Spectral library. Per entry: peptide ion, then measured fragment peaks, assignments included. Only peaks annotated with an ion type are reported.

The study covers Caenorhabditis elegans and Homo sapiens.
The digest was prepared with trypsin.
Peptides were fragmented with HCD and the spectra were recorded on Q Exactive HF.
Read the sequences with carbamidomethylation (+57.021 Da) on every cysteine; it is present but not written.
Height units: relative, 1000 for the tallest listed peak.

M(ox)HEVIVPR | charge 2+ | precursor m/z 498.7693
70.066|232 (immonium P)
72.081|887 (immonium V)
84.045|244 (immonium E-H2O)
86.097|474 (immonium L/I)
102.055|1000 (immonium E)
110.072|544 (immonium H)
112.087|99 (immonium R-NH3)
158.093|95 (y1-NH3)
175.119|423 (y1)
221.104|291 (b2-CH4SO)
255.146|128 (y2-NH3)
272.174|128 (y2)
285.100|140 (b2)
371.242|89 (y3)
414.145|82 (b3)
425.252|109 (y7(2+))
484.327|119 (y4)
583.395|212 (y5)
712.437|265 (y6)
Confidence: near certain, 99%

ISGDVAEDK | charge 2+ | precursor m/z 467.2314
72.082|100 (immonium V)
84.045|57 (immonium E-H2O)
84.081|114 (immonium K-NH3)
86.097|1000 (immonium L/I)
102.056|171 (immonium E)
129.103|149 (y1-H2O)
130.087|69 (y1-NH3)
143.118|22 (VA-CO internal)
147.113|130 (y1)
171.114|24 (VA internal)
173.092|314 (AE-CO internal)
173.129|176 (a2)
183.114|20 (b2-H2O)
201.088|190 (AE internal)
201.123|94 (b2)
244.130|31 (y2-H2O)
245.077|40 (ED internal)
260.088|61 (SGD internal)
262.140|98 (y2)
272.125|32 (GDV internal)
359.158|31 (SGDV internal)
373.173|68 (b4)
391.183|46 (y3)
462.220|86 (y4)
561.287|67 (y5)
733.342|104 (y7)
820.369|164 (y8)
Confidence: near certain, 99%

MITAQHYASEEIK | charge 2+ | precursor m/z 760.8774
110.072|299 (immonium H)
129.102|558 (y1-H2O)
130.086|377 (y1-NH3)
136.076|141 (immonium Y)
147.113|743 (y1)
217.137|1000 (a2)
245.132|348 (b2)
260.196|377 (y2)
328.168|151 (b3-H2O)
346.180|182 (b3)
399.204|104 (b4-H2O)
488.742|133 (y8(2+))
605.314|126 (y5)
638.810|313 (y11(2+))
676.353|209 (y6)
682.330|131 (b6)
839.416|277 (y7)
845.395|115 (b7)
916.420|116 (b8)
976.472|343 (y8)
1175.559|112 (y10)
1261.547|160 (b11)
1276.612|200 (y11)
Confidence: near certain, 99%

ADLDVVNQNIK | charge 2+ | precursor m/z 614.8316
86.097|1000 (immonium L/I)
87.056|57 (immonium N)
101.072|114 (immonium Q)
129.102|322 (y1-H2O)
130.086|169 (y1-NH3)
147.113|353 (y1)
159.077|144 (a2)
169.061|78 (b2-H2O)
187.072|177 (b2)
260.197|104 (y2)
300.156|73 (b3)
328.187|56 (LDV internal)
344.146|71 (DLD internal)
374.241|74 (y3)
415.182|108 (b4)
502.301|48 (y4)
715.413|181 (y6)
814.486|77 (y7)
929.513|93 (y8)
Confidence: near certain, 99%

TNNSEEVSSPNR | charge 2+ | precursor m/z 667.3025
102.056|153 (immonium E)
175.119|654 (y1)
199.072|240 (b2-NH3)
216.098|873 (b2)
369.187|163 (y3-NH3)
386.213|393 (y3)
417.178|144 (b4)
473.247|282 (y4)
560.280|1000 (y5)
659.345|580 (y6)
756.320|173 (b7-H2O)
788.387|549 (y7)
917.427|334 (y8)
1004.469|428 (y9)
1118.505|427 (y10)
Confidence: near certain, 99%